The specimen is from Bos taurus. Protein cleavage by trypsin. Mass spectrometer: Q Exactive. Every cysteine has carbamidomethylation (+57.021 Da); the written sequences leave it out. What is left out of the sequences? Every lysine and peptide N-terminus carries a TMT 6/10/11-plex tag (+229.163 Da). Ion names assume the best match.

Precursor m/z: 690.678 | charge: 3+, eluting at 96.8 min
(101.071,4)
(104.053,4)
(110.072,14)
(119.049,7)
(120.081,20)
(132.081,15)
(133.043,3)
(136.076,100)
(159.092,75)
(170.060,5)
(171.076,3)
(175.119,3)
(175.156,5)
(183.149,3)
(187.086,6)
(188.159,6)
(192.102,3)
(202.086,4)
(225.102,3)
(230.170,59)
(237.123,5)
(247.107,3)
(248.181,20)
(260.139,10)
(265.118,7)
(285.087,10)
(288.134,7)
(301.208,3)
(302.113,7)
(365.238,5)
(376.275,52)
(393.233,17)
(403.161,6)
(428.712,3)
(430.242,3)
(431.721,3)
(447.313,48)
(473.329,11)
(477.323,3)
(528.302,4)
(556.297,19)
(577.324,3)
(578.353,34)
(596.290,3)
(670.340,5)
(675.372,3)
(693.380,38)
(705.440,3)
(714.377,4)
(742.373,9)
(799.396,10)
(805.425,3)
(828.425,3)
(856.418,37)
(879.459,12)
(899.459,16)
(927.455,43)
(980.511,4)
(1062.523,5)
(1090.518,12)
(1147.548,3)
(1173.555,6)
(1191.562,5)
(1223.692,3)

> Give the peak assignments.
376.275 -> y1, 447.313 -> y2, 578.353 -> y3, 693.380 -> y4, 879.459 -> y5, 980.511 -> y6, 393.233 -> b1, 556.297 -> b2, 742.373 -> b3, 799.396 -> b4, 856.418 -> b5, 927.455 -> b6, 1090.518 -> b7, 1191.562 -> b8, 675.372 -> y4-H2O, 431.721 -> y5-NH3²⁺, 1173.555 -> b8-H2O, 365.238 -> a1, 528.302 -> a2, 714.377 -> a3, 828.425 -> a5, 899.459 -> a6, 1062.523 -> a7, 237.123 -> internal-YT-CO, 247.107 -> internal-YT-H2O, 260.139 -> internal-TW-CO, 265.118 -> internal-YT, 288.134 -> internal-TW, 302.113 -> internal-WD, 403.161 -> internal-TWD, 104.053 -> imm M, 136.076 -> imm Y, 159.092 -> imm W, 230.170 -> cleaved tag

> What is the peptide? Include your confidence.
YYWGGAYTWDMAK (very strong, 99%)

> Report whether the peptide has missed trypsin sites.
No missed sites.

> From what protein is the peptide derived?
Fibrinogen beta chain (FGB, P02676), residues 423 to 435.

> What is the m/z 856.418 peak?
m/z 856.418 is identified as b5, representing the first 5 residues (YYWGG), charge 1+.